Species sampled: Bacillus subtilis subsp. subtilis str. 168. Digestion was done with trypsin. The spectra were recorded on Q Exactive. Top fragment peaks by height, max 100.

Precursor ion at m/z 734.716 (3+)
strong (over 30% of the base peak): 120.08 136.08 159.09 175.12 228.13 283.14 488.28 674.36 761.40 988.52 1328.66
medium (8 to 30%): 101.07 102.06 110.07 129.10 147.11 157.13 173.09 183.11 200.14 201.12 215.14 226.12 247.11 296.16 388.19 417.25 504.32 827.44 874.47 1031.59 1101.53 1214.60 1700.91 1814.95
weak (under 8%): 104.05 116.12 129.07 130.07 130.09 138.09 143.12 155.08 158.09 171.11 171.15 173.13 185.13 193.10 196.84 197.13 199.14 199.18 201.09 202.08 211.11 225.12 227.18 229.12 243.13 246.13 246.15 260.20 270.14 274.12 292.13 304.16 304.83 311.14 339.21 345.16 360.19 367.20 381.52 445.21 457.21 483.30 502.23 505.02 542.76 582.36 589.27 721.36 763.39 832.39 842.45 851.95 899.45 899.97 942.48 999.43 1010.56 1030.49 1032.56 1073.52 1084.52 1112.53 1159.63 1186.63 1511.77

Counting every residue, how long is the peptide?
The peptide is 19 residues long.

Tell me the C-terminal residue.
The residue is arginine (R).

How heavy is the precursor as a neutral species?
Computed: 2201.126 Da. Method: (m/z − 1.00728) × 3.

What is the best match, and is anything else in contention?
[-17.0265]-QYLNSSRPTAINLSWALER (very strong)

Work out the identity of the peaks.
ion	m/z
y1	175.12
y2	304.16
y3	417.25
y4	488.28
y5	674.36
y6	761.40
y7	874.47
y8	988.52
y15	1700.91
y16	1814.95
b3	388.19
b4	502.23
b5	589.27
b7	832.39
b9	1030.49
b10	1101.53
b11	1214.60
b12	1328.66
b13(2+)	721.36
y1-17	158.09
y15-17(2+)	842.45
y16-17(2+)	899.45
b10-17	1084.52
b10-17(2+)	542.76
b14-17	1511.77
a2	247.11
a3	360.19
a11	1186.63
internal-TA-18	155.08
internal-AI-28	157.13
internal-TA	173.09
internal-LS-28	173.13
internal-LS-18	183.11
internal-AI	185.13
internal-LN-28	200.14
internal-LS	201.12
internal-LE-28	215.14
internal-LE-18	225.12
internal-LN	228.13
internal-LE	243.13
internal-SW-28	246.13
internal-PTA	270.14
internal-SW	274.12
internal-SWA	345.16
internal-NSSR	445.21
immonium Q	101.07
immonium E	102.06
immonium Y	136.08
immonium W	159.09

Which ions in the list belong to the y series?
y1, y2, y3, y4, y5, y6, y7, y8, y15 and y16.